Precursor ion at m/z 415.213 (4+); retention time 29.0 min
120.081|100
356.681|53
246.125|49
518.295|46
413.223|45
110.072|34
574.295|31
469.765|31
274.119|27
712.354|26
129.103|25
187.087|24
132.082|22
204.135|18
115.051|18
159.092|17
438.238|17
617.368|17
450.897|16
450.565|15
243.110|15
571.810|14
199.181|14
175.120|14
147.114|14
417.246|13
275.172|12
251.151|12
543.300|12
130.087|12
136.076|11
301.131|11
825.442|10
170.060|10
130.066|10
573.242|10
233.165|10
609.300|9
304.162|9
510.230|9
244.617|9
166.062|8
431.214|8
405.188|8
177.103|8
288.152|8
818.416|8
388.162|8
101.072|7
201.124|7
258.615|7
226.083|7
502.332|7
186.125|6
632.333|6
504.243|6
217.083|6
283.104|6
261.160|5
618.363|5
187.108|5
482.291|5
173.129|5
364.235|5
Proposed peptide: SWNQGFIIHHYAGK (99%)
Order taken from the database: S1-W2
Labelled peaks: 120.081 (immonium F) | 356.681 (y6^2) | 246.125 (a2) | 413.223 (y7^2) | 110.072 (immonium H) | 469.765 (y8^2) | 274.119 (b2) | 712.354 (y6) | 129.103 (y1-18) | 204.135 (y2) | 159.092 (immonium W) | 438.238 (y4) | 243.110 (internal NQ) | 571.810 (y10^2) | 147.114 (y1) | 275.172 (y3) | 251.151 (internal IH) | 543.300 (y9^2) | 130.087 (y1-17) | 136.076 (immonium Y) | 301.131 (internal WN) | 825.442 (y7) | 573.242 (b5) | 233.165 (internal FI-28) | 288.152 (y5^2) | 388.162 (b3) | 101.072 (immonium Q) | 186.125 (y2-18) | 261.160 (internal FI) | 187.108 (y2-17) | 364.235 (internal IIH)

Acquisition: This sample is of Homo sapiens origin. Recorded for this sample: strain: HUVEC; material: endothelial cell lysate immunoprecipitate; treatment: VEGF; time: 10 min; extract: control IP (mouse IgG); method: nanoLC-MS/MS Q Exactive, label-free DDA. The spectra were recorded with HCD fragmentation.